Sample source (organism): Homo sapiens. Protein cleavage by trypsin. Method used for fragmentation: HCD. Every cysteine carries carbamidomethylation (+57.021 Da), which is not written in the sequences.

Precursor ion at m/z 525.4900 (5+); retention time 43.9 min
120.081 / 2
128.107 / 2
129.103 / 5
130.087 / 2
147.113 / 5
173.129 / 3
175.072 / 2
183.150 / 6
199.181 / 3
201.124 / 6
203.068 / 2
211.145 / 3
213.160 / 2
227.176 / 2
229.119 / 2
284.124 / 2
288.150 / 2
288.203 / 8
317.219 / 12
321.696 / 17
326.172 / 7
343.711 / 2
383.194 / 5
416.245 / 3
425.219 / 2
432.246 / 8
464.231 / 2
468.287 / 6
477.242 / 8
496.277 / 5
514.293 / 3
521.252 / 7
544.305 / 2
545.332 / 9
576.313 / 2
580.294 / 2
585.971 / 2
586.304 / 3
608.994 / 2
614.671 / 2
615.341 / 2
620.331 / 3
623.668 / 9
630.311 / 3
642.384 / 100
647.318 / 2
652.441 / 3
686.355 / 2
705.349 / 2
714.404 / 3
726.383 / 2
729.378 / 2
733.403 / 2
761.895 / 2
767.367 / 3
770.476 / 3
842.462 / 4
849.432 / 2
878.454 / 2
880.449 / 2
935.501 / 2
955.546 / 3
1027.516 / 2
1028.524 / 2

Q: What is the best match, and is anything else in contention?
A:
* RMKQAVQFIHKDSADLLPLDGLK - 90%

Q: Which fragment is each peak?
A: 642.38 -> y6 | 321.70 -> y6++ | 317.22 -> y3 | 623.67 -> b16+++ | 545.33 -> y5 | 432.25 -> y4 | 326.17 -> int. PLD | 201.12 -> int. DL-CO | 183.15 -> int. LP-CO | 496.28 -> int. PLDGL | 129.10 -> y1-H2O | 383.19 -> int. PLDG | 147.11 -> y1 | 842.46 -> b7 | 586.30 -> b15+++ iso1 | 211.15 -> int. LP | 199.18 -> int. LL-CO | 416.25 -> b3 | 714.40 -> b6 | 130.09 -> y1-NH3 | 585.97 -> b15+++ | 229.12 -> int. DL | 878.45 -> b15++ | 120.08 -> imm F | 544.31 -> b4 | 203.07 -> int. DS | 227.18 -> int. LL | 288.15 -> b2 | 615.34 -> b5 | 175.07 -> int. DS-CO